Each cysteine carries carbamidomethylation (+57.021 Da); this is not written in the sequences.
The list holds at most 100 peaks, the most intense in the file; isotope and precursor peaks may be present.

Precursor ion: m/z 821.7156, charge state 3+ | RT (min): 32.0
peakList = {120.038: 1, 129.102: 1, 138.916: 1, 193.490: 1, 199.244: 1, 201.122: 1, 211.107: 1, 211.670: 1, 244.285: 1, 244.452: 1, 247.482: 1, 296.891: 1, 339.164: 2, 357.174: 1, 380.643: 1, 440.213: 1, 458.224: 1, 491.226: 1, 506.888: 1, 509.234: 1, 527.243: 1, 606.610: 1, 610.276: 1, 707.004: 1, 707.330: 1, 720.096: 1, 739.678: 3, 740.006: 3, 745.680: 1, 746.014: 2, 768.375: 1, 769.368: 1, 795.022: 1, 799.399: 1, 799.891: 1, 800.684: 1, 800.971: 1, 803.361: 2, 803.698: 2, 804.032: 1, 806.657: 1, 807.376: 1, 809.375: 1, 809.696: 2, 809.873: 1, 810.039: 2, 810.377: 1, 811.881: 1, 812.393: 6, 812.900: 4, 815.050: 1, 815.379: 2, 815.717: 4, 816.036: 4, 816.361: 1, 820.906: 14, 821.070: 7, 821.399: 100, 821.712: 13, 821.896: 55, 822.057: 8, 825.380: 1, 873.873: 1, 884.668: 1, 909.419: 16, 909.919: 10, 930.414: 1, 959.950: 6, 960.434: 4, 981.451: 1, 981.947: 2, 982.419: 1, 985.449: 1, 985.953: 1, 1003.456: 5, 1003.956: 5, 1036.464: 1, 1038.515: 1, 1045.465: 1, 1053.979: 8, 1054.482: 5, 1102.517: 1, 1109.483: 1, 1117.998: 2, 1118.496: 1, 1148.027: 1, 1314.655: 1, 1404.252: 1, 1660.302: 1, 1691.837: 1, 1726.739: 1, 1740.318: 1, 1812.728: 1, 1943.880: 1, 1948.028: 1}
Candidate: EVQTSTPAEQDLEMASEGEQKR [strong]
Modifications: none; Formula: C99H163N29O42S; Precursor error: +0.8 ppm
Matched peaks: 825.38: y14^2, 909.42: y16^2, 959.95: y17^2, 1003.46: y18^2, 1053.98: y19^2, 1118.00: y20^2, 745.68: y20^3, 357.17: b3, 458.22: b4, 509.23: y9-H2O^2, 1045.47: y19-NH3^2, 1109.48: y20-NH3^2, 211.11: b2-H2O, 339.16: b3-H2O, 440.21: b4-H2O, 527.24: b5-H2O, 201.12: a2, 815.72: p-H2O^3, 816.04: p-NH3^3, 821.71: p^3, 746.01: y20^3+i, 909.92: y16^2+i, 1003.96: y18^2+i, 1054.48: y19^2+i, 1118.50: y20^2+i

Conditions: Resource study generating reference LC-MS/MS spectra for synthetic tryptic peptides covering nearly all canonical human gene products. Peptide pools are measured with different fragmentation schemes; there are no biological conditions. Peptides were fragmented with HCD. No biological sample was used; the peptides were synthesised.